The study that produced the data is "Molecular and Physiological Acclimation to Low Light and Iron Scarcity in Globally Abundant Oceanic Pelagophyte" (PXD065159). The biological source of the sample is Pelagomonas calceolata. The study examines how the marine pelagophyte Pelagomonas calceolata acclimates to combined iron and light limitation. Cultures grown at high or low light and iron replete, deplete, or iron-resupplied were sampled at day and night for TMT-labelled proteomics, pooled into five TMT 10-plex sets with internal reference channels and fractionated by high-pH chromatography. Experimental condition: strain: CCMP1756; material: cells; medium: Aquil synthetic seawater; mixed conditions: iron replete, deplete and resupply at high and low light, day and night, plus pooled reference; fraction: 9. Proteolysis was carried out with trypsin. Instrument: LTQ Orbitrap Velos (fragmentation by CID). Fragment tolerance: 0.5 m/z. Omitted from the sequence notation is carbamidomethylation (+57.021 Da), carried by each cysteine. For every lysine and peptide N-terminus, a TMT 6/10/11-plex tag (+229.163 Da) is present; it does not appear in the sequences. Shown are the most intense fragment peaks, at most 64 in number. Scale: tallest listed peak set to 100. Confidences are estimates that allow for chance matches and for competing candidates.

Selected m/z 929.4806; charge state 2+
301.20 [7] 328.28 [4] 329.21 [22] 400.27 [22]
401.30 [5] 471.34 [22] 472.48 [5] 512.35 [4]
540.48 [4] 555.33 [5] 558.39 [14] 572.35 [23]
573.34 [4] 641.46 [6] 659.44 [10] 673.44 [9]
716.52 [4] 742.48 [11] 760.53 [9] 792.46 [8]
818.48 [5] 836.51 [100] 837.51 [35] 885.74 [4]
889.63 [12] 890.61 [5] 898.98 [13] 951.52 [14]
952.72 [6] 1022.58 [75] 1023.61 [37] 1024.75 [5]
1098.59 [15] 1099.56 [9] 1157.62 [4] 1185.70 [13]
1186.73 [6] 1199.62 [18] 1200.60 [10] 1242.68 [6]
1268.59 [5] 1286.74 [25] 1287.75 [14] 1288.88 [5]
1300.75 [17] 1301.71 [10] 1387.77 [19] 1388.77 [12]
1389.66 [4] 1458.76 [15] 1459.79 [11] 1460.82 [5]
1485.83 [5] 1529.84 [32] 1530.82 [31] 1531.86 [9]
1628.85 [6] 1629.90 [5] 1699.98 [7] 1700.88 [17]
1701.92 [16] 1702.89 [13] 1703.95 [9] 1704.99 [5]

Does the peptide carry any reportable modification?
No, there is none to report.

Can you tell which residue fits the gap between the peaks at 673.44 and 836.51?
Spacing 163.07 -> tyrosine (Y), residue mass 163.06.

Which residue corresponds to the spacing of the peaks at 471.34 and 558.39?
A residue mass of 87.03, that of serine (S), matches the observed gap of 87.05.

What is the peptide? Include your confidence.
VAASTTFDYTPAATGR - 0.99

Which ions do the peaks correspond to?
301.20 → a1
329.21 → b1
400.27 → b2
401.30 → b2 isotope
471.34 → b3
472.48 → b3 isotope
540.48 → b4-H2O
555.33 → y6-NH3
558.39 → b4
572.35 → y6
573.34 → y6 isotope
641.46 → b5-H2O
659.44 → b5
673.44 → y7
742.48 → b6-H2O
760.53 → b6
818.48 → y8-H2O
836.51 → y8
837.51 → y8 isotope
889.63 → b7-H2O
890.61 → b7-H2O isotope
951.52 → y9
952.72 → y9 isotope
1022.58 → b8
1023.61 → b8 isotope
1098.59 → y10
1099.56 → y10 isotope
1157.62 → a9
1185.70 → b9
1186.73 → b9 isotope
1199.62 → y11
1200.60 → y11 isotope
1268.59 → b10-H2O
1286.74 → b10
1287.75 → b10 isotope
1300.75 → y12
1301.71 → y12 isotope
1387.77 → y13
1388.77 → y13 isotope
1458.76 → y14
1459.79 → y14 isotope
1529.84 → y15
1530.82 → y15 isotope

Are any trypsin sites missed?
None.

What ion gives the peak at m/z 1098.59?
m/z 1098.59 is identified as y10, representing the last 10 residues (FDYTPAATGR), charge 1+.

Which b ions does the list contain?
b1, b2, b3, b4, b5, b6, b8, b9 and b10.